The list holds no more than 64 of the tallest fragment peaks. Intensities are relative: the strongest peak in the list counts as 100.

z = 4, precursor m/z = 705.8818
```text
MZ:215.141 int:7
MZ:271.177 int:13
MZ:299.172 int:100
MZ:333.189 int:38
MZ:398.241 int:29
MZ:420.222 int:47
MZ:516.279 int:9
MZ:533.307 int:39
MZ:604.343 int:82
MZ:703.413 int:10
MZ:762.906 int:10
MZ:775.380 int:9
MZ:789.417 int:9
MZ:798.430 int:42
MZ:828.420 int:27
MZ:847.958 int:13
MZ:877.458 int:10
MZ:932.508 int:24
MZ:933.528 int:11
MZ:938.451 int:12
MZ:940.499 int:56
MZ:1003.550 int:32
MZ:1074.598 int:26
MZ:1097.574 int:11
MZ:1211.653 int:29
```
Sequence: NALVTGASGGIGGAVAEALHAAGATVALSGTR
Chance of being right: 99%
Modified residues: none; Monoisotopic mass: 2819.4890 Da; Precursor error: +3.2 ppm; Intensity explained: 93%; Source protein: 3-oxoacyl-[acyl-carrier-protein] reductase (Pden_1769, A1B2X2); Residues: 8-39; Precursor neutral mass: 2819.498 Da
Assignments: 271.177 a3; 299.172 b3; 333.189 y3; 398.241 b4; 420.222 y4; 516.279 y5-NH3; 533.307 y5; 604.343 y6; 703.413 y7; 762.906 y16++; 789.417 y17-H2O++; 798.430 y17++; 828.420 b10; 847.958 y18++; 932.508 y10; 940.499 y21++; 1003.550 y11; 1074.598 y12; 1097.574 y25++; 1211.653 y13

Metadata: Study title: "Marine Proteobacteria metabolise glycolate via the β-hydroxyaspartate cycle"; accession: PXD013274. The biological material was derived from Paracoccus denitrificans PD1222. The enzyme used for digestion was trypsin. MS instrument: Q Exactive.